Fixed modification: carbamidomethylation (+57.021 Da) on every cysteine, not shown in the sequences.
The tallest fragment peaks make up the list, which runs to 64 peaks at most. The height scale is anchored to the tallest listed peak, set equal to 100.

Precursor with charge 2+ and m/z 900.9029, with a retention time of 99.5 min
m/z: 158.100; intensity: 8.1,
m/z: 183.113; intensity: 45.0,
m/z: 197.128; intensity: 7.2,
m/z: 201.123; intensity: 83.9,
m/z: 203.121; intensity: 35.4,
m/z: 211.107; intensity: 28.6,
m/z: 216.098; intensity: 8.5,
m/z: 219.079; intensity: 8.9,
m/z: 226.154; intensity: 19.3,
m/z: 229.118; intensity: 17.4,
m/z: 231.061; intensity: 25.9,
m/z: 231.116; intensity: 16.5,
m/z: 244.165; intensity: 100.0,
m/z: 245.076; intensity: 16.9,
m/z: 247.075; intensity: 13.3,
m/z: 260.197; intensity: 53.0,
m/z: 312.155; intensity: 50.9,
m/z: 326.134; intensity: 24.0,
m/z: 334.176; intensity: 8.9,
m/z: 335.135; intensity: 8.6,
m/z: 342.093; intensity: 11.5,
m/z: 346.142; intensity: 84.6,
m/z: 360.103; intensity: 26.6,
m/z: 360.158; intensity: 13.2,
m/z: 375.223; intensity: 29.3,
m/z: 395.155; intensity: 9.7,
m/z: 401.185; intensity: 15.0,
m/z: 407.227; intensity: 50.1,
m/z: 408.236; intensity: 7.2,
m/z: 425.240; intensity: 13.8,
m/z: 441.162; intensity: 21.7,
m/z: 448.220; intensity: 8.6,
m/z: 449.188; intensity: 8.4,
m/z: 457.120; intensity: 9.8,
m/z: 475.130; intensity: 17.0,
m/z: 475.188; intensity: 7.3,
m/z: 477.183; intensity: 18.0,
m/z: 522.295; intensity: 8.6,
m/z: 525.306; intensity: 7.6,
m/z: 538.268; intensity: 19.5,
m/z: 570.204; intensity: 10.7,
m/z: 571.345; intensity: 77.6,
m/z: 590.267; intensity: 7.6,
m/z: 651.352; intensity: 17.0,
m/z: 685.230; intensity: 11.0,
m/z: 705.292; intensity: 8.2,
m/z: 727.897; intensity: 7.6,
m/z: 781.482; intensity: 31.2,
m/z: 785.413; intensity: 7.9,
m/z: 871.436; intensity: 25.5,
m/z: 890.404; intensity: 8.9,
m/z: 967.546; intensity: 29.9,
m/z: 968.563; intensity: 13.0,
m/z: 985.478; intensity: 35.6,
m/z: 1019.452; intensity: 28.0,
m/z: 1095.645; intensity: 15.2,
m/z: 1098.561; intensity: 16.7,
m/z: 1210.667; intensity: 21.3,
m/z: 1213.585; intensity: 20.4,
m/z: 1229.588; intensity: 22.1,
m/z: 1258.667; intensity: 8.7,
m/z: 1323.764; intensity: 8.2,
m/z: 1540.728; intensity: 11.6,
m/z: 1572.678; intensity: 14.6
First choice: EVDDEDLNGYLMYPK (confidence 99%)
Molecular formula: C79H117N17O29S
Calculated monoisotopic mass: 1799.7924 Da
Explained intensity: 42%
Bond coverage: 9 of 14
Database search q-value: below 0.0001
Protein match: Pyruvate carboxylase (pyc, Q5LU87)
Location: 968-982
Stretches of unproven order: E1-V2, D3-E5, G9-Y10, P14-K15
Ion assignments: {"244.165": "y_2+", "201.123": "a_2+", "407.227": "y_3+", "985.478": "y_8+", "211.107": "b_2-H2O+", "360.103": "internal DDE", "871.436": "y_7+", "326.134": "b_3-H2O+", "441.162": "b_4-H2O+", "1213.585": "y_10+", "538.268": "y_4+", "226.154": "y_2-H2O+", "229.118": "b_2+", "475.130": "internal DDED", "651.352": "y_5+", "1098.561": "y_9+", "1572.678": "y_13+", "342.093": "internal DDE-H2O", "685.230": "b_6-H2O+", "570.204": "b_5-H2O+", "334.176": "internal GYL", "448.220": "internal LNGY", "335.135": "internal NGY"}
Another precursor seems to contribute: MVDMLDKGEPLPVDLK (2+), giving b_2+ 231.116, y_2+ 260.197, b_3+ 346.142, y_3+ 375.223, b_4+ 477.183, y_5+ 571.345, b_5+ 590.267, b_6+ 705.292, y_7+ 781.482, b_8+ 890.404, y_9+ 967.546, b_9+ 1019.452, y_10+ 1095.645, y_11+ 1210.667, b_11+ 1229.588, b_14+ 1540.728

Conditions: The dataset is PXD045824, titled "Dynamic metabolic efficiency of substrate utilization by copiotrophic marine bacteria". The study covers Alteromonas macleodii and Ruegeria pomeroyi DSS-3. Experimental condition: strain: DSS-3; material: cells; medium: acetate. For digestion, trypsin was used. Instrument: Orbitrap Fusion.